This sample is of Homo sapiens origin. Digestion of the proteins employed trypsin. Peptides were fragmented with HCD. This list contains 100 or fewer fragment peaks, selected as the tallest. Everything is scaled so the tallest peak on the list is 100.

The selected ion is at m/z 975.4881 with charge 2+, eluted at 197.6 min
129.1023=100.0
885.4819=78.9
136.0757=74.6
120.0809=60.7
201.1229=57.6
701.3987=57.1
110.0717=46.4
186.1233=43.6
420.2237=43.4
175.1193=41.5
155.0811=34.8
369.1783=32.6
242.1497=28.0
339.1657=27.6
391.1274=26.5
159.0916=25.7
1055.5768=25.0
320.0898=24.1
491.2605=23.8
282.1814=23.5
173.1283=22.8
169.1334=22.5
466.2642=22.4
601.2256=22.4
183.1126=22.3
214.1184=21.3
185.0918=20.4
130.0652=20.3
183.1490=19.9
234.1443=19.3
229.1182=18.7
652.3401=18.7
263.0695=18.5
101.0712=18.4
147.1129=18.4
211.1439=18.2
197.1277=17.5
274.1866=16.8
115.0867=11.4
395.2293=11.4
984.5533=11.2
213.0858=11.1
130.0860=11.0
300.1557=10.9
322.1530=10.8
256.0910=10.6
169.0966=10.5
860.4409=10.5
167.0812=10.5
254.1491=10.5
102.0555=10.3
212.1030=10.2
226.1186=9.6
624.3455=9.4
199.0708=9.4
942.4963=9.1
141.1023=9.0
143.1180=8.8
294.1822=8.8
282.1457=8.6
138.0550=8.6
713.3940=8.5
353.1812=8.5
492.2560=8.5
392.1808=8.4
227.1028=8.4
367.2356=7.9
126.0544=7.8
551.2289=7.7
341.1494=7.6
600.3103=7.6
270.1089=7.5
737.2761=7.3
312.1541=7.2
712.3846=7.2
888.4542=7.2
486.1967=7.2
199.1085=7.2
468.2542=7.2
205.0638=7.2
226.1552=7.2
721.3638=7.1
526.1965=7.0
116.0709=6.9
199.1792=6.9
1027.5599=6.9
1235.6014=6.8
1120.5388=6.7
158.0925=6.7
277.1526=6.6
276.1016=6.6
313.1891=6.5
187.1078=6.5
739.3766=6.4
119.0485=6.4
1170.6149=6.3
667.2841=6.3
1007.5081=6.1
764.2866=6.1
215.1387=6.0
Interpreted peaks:
* 129.10 = y1-H2O
* 885.48 = y8
* 136.08 = Y immonium
* 201.12 = a2
* 701.40 = y6
* 420.22 = y3
* 339.17 = b4-H2O
* 391.13 = int(AGM(ox)D)
* 159.09 = W immonium
* 1055.58 = y10
* 320.09 = int(GM(ox)D)
* 491.26 = y4
* 282.18 = int(PLA)
* 466.26 = int(PSPLA)
* 601.23 = b6-H2O
* 234.14 = y2
* 229.12 = b2
* 652.34 = int(PSPLAW)
* 147.11 = y1
* 395.23 = int(PSPL)
* 984.55 = y9
* 130.09 = y1-NH3
* 300.16 = b3
* 102.06 = a1
* 282.15 = b3-H2O
* 392.18 = int(DYL)
* 486.20 = b5-H2O
* 276.10 = int(AGM(ox))
* 764.29 = b7-H2O
Possible identities:
#1 EVAGM(ox)DYLAVPSPLAWSK [almost certain, 99%]
Modified residues: oxidation on M5
Molecular formula: C89H136N20O27S
Matched intensity: 46%
From protein: Nuclear factor of activated T-cells, cytoplasmic 4 (NFATC4, Q14934)
Protein's organism: Homo sapiens
Observed mass: 1948.962 Da
Order not shown by the fragments: E1-V2, G4-L8, P11-S12, P13-L14